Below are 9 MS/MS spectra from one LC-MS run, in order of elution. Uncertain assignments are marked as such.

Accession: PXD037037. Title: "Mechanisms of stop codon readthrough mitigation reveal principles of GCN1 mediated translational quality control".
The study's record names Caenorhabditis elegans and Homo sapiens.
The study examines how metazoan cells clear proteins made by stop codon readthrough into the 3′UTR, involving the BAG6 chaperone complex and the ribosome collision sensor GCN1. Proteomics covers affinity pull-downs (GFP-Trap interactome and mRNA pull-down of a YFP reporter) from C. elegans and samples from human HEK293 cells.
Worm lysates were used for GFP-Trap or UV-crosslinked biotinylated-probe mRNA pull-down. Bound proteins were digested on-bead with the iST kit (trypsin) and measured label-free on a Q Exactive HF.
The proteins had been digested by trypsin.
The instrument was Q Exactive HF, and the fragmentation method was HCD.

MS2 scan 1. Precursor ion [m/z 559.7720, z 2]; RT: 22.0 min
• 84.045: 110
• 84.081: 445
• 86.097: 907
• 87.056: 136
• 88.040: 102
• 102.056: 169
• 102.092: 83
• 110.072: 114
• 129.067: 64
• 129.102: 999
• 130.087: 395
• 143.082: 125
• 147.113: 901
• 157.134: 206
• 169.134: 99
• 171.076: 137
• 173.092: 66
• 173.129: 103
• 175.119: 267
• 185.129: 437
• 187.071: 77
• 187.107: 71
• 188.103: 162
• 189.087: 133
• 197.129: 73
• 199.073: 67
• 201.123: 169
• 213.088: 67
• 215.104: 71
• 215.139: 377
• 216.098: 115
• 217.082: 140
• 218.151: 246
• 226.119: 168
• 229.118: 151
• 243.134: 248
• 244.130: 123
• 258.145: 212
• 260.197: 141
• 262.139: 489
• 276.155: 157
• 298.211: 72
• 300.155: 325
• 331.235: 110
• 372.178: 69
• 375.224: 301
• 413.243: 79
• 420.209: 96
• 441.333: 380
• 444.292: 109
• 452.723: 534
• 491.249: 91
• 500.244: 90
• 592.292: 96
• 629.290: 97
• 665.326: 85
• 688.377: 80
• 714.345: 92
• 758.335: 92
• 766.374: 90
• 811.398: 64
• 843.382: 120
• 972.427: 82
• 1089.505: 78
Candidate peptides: {"VDIRDDEEK": "30%"}
Neutral mass: 1117.529 Da
Peaks accounted for: 129.10 y1-H2O; 86.10 Imm-L/I; 147.11 y1; 452.72 y7++; 84.08 Imm-K-NH3; 130.09 y1-NH3; 258.15 y2-H2O; 102.06 Imm-E; 276.16 y2; 843.38 b7; 84.05 Imm-E-H2O; 88.04 Imm-D; 714.35 b6; 500.24 DIRD internal; 972.43 b8; 215.10 b2; 187.11 a2

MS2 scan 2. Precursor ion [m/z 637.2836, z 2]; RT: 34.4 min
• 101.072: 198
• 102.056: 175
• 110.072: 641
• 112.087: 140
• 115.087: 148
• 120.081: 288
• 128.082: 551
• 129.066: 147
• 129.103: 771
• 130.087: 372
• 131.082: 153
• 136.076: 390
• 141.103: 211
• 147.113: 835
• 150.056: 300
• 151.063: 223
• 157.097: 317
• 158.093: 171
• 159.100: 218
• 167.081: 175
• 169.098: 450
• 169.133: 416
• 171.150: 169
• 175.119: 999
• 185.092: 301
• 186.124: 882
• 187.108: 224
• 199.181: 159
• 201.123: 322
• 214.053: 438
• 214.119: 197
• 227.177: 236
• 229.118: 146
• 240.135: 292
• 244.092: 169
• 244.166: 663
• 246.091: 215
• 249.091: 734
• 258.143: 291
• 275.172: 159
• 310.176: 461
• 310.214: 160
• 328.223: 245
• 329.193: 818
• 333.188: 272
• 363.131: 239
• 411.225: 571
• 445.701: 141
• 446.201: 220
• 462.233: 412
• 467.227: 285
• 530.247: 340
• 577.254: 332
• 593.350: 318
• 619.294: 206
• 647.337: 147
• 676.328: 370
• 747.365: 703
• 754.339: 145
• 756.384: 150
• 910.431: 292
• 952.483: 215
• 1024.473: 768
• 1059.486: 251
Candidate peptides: {"TM[Oxidation]NYAVDETGR as its M+1 isotope": "99%"}
Mods: oxidation on M2
Explained intensity: 29%
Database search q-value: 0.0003
Organism: Caenorhabditis elegans
Neutral mass: 1272.553 Da (M+1 peak)
Peaks accounted for: 175.12 y1; 1024.47 y9; 249.09 b2; 747.37 y7; 462.23 y4; 136.08 Imm-Y; 676.33 y6; 577.25 y5; 185.09 b2-CH4SO; 910.43 y8; 333.19 y3; 363.13 b3; 102.06 Imm-E; 158.09 y1-NH3; 112.09 Imm-R-NH3

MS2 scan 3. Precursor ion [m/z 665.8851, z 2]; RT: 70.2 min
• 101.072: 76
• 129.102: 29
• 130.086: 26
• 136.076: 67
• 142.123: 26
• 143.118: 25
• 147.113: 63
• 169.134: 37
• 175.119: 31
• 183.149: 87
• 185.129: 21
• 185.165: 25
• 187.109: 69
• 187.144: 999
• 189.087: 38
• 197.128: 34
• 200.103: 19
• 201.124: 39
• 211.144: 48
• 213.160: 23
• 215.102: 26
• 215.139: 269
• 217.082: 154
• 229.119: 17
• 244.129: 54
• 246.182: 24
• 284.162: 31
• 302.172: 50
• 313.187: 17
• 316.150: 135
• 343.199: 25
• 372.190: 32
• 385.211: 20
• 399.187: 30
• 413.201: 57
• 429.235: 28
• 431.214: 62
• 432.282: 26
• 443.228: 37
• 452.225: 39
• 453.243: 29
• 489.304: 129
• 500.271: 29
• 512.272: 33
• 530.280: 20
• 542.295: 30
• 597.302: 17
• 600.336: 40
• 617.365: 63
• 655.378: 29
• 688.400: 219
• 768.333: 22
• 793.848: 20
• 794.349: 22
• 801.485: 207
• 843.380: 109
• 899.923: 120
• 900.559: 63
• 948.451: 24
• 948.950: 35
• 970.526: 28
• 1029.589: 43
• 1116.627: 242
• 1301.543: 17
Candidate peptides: {"TISEVIAQGK[Carboxymethyl]VK": "75%"}
Neutral mass: 1329.756 Da
Peaks accounted for: 187.14 a2; 215.14 b2; 1116.63 y10; 688.40 y6; 801.49 y7; 217.08 SE internal; 316.15 SEV internal; 489.30 y4; 101.07 Imm-Q; 147.11 y1; 617.37 y5; 900.56 y8; 431.21 b4; 413.20 b4-H2O; 244.13 GK[Carboxymethyl] internal; 302.17 b3; 1029.59 y9; 600.34 y5-NH3; 201.12 IS internal; 189.09 SE-CO internal; 443.23 AQGK[Carboxymethyl] internal; 197.13 b2-H2O; 512.27 b5-H2O; 372.19 QGK[Carboxymethyl] internal; 284.16 b3-H2O; 129.10 y1-H2O; 429.24 ISEV internal; 130.09 y1-NH3; 432.28 y3; 343.20 GK[Carboxymethyl]V internal; 185.17 VI-CO internal; 246.18 y2; 213.16 VI internal; 185.13 IA internal; 530.28 b5; 200.10 AQ internal; 229.12 EV internal; 313.19 IAQ internal

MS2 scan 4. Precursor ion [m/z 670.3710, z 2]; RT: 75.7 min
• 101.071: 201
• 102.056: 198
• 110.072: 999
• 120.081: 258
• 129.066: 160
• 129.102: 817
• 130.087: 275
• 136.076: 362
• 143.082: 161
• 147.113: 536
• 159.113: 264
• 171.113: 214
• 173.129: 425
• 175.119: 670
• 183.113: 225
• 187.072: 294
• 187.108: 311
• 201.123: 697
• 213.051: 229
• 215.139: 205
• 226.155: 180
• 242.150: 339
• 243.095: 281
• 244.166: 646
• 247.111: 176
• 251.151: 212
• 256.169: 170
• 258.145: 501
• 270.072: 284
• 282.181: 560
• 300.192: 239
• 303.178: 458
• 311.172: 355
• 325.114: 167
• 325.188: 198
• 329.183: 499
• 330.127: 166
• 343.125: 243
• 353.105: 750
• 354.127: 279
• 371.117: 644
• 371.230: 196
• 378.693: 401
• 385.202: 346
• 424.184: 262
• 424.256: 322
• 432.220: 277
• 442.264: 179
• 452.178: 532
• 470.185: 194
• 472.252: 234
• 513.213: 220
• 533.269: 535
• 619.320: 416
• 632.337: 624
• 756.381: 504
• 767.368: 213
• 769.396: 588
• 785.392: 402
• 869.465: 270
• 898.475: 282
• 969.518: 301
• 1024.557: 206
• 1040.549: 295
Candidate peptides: {"ISVAALH[Oxidation]VTEGAR": "60%"}
Neutral mass: 1338.727 Da
Peaks accounted for: 110.07 Imm-H; 201.12 b2; 175.12 y1; 632.34 y6; 282.18 b3-H2O; 533.27 y5; 258.15 SVA internal; 329.18 SVAA internal; 303.18 y3; 173.13 a2; 785.39 y7; 242.15 VAA internal; 424.26 b5-H2O; 969.52 y9; 1040.55 y10; 898.48 y8; 432.22 y4; 300.19 b3; 183.11 b2-H2O; 102.06 Imm-E; 371.23 b4; 442.26 b5

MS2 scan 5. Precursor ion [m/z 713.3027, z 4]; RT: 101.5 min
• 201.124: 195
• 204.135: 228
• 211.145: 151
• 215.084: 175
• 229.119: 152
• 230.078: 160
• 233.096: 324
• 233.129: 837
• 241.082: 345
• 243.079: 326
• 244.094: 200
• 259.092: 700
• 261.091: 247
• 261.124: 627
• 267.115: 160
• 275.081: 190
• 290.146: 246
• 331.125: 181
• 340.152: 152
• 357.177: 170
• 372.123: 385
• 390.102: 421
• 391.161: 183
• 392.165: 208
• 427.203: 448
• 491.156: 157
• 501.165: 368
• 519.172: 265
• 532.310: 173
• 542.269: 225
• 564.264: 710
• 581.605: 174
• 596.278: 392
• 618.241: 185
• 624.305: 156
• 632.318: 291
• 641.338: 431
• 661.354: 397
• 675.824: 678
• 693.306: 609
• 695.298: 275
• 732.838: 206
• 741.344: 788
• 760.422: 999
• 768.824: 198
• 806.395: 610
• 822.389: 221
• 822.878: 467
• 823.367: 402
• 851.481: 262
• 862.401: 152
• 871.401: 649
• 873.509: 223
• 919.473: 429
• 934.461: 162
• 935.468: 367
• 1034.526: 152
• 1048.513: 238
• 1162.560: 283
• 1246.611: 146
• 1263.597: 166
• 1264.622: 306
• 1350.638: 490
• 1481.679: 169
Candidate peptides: {"EMEEVC[Carbamidomethyl]GGDTPYMSTNELLEHHDR as its M+1 isotope": "99%"}
Mods: carbamidomethylation on C6
Explained intensity: 63%
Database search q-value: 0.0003
Organism: Caenorhabditis elegans
Neutral mass: 2849.182 Da (M+1 peak)
Peaks accounted for: 233.13 PY-CO internal; 741.34 y12++; 564.26 y4; 259.09 EE internal; 675.82 y11++; 871.40 y14++; 261.12 PY internal; 806.40 y6; 693.31 y5; 1350.64 y11; 822.88 y13++; 427.20 y3; 919.47 y7; 372.12 b3-H2O; 501.17 b4-H2O; 241.08 EE-H2O internal; 243.08 b2-H2O; 233.10 a2; 1162.56 y9; 519.17 b4; 261.09 b2; 290.15 y2; 1048.51 y8; 392.17 PYM internal; 244.09 NE internal; 201.12 EV-CO internal; 275.08 C[Carbamidomethyl]GG internal; 618.24 b5; 331.13 GGDT internal; 357.18 NEL internal; 1481.68 y12; 1263.60 y10; 230.08 GGD internal; 862.40 y14-H2O++; 229.12 EV internal

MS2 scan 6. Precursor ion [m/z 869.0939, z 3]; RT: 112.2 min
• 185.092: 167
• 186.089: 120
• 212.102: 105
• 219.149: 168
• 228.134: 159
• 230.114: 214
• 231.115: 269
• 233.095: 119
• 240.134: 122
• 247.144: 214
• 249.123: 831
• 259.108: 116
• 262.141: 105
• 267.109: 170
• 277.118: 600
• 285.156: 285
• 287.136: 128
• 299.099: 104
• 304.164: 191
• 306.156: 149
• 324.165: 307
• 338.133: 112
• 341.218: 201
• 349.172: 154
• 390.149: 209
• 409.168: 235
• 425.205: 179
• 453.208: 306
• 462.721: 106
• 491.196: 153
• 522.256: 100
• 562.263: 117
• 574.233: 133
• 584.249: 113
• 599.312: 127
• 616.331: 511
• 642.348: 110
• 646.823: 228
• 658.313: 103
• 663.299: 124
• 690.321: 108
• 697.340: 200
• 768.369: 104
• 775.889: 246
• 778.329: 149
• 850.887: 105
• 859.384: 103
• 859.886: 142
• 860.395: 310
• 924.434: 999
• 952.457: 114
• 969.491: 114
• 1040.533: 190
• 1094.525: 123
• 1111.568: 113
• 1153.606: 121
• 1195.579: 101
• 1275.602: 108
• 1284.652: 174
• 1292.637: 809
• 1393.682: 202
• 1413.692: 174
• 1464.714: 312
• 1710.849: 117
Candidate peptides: {"EFMTTQGVFVATPTGIPHQHYDK as its M+1 isotope": "99%"}
Mods: none
Explained intensity: 57%
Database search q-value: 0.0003
Organism: Caenorhabditis elegans
Neutral mass: 2604.260 Da (M+1 peak)
Peaks accounted for: 924.43 y7; 249.12 a2; 1292.64 y11; 277.12 b2; 1464.71 y13; 285.16 QGV internal; 646.82 y11++; 247.14 VF internal; 230.11 TQ internal; 390.15 b3-H2O; 1393.68 y12; 697.34 y12++; 304.16 GVF internal; 425.21 y3; 219.15 VF-CO internal; 491.20 b4-H2O; 778.33 PHQHYD internal; 287.14 TQG internal; 663.30 PHQHY internal; 1094.53 y9; 186.09 QG internal; 233.10 MT internal; 562.26 y4; 1710.85 y15; 259.11 b2-H2O; 690.32 y5; 1275.60 y11-NH3; 462.72 y7++; 212.10 TQ-H2O internal; 262.14 y2; 1195.58 y10

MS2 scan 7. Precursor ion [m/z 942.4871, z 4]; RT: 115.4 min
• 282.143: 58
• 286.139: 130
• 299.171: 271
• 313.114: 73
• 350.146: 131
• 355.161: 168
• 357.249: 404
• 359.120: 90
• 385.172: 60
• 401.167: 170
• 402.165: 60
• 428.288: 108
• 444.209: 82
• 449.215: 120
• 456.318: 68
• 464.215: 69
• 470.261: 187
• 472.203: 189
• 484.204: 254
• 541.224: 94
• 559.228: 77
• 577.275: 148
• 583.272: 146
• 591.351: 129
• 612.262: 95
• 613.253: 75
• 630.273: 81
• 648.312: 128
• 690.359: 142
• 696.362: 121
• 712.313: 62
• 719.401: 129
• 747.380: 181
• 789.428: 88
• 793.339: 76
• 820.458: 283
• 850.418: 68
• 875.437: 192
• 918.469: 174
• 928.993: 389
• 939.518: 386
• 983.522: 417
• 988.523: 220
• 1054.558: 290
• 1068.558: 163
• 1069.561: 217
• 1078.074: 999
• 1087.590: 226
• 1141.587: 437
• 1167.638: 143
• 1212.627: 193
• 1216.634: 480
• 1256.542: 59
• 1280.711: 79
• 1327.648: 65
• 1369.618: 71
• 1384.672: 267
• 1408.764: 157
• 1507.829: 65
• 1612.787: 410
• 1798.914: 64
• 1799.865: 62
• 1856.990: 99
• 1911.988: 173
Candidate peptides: {"IM[Oxidation]LPYDPRGQN[Deamidated]GPRNALPDHVQIVEPQEEVLPK": "75%", "IM[Oxidation]LPYDPRGQNGPRN[Deamidated]ALPDHVQIVEPQEEVLPK": "10%"}
Organism: Caenorhabditis elegans
Neutral mass: 3765.919 Da
Peaks accounted for, assuming the first: 1078.07 y19++; 1612.79 b14; 357.25 y3; 928.99 y16++; 939.52 y8; 299.17 NAL internal; 484.20 EPQE internal; 1069.56 y19-NH3++; 470.26 y8++; 355.16 EPQ internal; 1068.56 y9; 1408.76 y12; 577.28 PDHVQ internal; 583.27 PQEEV internal; 1167.64 y10; 690.36 PDHVQI internal; 350.15 PDH internal; 449.22 PDHV internal; 1856.99 y16; 1280.71 y11; 456.32 y4; 1507.83 y13

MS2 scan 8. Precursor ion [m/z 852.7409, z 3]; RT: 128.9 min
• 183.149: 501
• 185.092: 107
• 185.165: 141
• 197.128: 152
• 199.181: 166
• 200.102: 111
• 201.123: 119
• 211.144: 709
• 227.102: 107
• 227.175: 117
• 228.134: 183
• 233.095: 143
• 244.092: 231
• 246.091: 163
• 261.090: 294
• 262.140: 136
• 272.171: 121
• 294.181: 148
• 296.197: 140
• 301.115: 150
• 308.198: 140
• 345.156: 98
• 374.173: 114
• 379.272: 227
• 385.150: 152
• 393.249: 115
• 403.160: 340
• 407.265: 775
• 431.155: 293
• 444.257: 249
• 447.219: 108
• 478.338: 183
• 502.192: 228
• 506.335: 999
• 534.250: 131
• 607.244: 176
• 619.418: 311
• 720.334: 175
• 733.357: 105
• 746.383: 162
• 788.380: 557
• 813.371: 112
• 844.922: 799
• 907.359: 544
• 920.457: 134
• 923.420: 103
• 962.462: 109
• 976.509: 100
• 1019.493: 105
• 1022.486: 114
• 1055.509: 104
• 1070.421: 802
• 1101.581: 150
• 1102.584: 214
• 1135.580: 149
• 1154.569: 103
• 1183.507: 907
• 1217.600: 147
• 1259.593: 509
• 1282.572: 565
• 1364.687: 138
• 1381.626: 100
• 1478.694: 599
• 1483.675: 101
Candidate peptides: {"QN[Deamidated]GFAAQIEISHPAEIEWSNADK": "99%"}
Mods: deamidation on N2
Error: +3.1 ppm
Explained intensity: 15%
Organism: Caenorhabditis elegans
Neutral mass: 2555.201 Da
Peaks accounted for: 1259.59 y11; 431.16 b4-NH3; 244.09 b2; 502.19 b5-NH3; 720.33 y6; 301.12 b3; 262.14 y2; 534.25 y5; 962.46 y8; 447.22 y4; 1019.49 y18++; 733.36 b14++; 1055.51 b19++; 1483.68 y13

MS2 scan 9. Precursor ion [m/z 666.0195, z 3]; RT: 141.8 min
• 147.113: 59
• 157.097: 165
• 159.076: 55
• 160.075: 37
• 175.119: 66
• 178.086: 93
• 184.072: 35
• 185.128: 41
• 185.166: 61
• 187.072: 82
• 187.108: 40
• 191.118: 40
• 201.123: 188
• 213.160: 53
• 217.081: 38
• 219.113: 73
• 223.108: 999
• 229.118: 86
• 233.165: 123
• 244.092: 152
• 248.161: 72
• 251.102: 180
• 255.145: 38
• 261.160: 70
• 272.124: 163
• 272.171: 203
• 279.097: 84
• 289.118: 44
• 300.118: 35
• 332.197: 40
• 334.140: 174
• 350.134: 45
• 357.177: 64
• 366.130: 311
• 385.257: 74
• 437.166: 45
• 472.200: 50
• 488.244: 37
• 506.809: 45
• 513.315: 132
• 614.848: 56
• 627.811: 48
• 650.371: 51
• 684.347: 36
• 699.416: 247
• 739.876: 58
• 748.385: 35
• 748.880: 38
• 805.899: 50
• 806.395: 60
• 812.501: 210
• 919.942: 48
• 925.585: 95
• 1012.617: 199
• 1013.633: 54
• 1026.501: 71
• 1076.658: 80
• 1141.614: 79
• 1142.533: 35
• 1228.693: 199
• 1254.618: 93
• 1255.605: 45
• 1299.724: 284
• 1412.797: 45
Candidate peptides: {"SYDAFIASESLIK[Carboxymethyl]QIPR": "75%"}
Neutral mass: 1995.037 Da
Peaks accounted for: 223.11 a2; 366.13 b3; 1299.72 y11; 699.42 y5; 812.50 y6; 272.17 y2; 1228.69 y10; 1012.62 y8; 201.12 SL internal; 251.10 b2; 334.14 DAF internal; 513.32 y4; 233.17 FI-CO internal; 925.59 y7; 279.10 YD internal; 187.07 DA internal; 385.26 y3; 219.11 AF internal; 261.16 FI internal; 175.12 y1; 806.40 b14++; 614.85 y10++; 159.08 AS internal; 650.37 y11++; 350.13 YDA internal; 506.81 y8++; 437.17 b4; 1412.80 y12; 185.13 IA internal; 332.20 AFI internal; 191.12 AF-CO internal; 217.08 SE internal; 255.15 y2-NH3